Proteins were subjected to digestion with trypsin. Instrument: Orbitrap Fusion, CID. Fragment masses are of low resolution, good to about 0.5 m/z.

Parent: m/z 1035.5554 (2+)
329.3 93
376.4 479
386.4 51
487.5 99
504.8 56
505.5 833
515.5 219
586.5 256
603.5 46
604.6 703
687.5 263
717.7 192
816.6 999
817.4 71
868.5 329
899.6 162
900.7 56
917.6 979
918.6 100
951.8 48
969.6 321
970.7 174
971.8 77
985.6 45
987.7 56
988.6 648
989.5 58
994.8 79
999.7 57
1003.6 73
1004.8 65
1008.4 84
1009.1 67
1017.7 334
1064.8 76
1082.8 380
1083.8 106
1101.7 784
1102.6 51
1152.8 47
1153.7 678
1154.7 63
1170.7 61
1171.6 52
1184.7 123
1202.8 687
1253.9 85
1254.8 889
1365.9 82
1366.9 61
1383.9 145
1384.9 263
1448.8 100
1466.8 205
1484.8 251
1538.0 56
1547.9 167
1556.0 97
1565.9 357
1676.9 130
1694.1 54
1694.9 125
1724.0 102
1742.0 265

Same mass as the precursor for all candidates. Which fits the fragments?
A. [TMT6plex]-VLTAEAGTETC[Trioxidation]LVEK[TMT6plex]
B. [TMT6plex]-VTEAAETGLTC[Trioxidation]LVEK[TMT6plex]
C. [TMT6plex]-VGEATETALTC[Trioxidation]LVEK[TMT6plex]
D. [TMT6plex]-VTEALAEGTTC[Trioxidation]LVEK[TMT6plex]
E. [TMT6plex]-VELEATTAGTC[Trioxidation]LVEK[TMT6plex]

[TMT6plex]-VGEATETALTC[Trioxidation]LVEK[TMT6plex], choice C.

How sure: probable
Peaks accounted for: {"y1": 376.4, "y2": 505.5, "y3": 604.6, "y4": 717.7, "y5": 868.5, "y6": 969.6, "y7": 1082.8, "y8": 1153.7, "y9": 1254.8, "y10": 1383.9, "y11": 1484.8, "y12": 1556.0, "y14": 1742.0, "b1": 329.3, "b2": 386.4, "b3": 515.5, "b4": 586.5, "b5": 687.5, "b6": 816.6, "b7": 917.6, "b8": 988.6, "b9": 1101.7, "b10": 1202.8, "b12": 1466.8, "b13": 1565.9, "b14": 1694.9, "y7-18": 1064.8, "y10-18": 1365.9, "y14-18": 1724.0, "b7-18": 899.6, "b10-18": 1184.7, "b12-18": 1448.8, "b13-18": 1547.9, "b14-18": 1676.9, "a3 or y2-18": 487.5, "b6 13C": 817.4, "b7-18 13C": 900.7, "b7 13C": 918.6, "b8 13C": 989.5, "y7 13C": 1083.8, "b9 13C": 1102.6, "y8 13C": 1154.7, "y10-18 13C": 1366.9}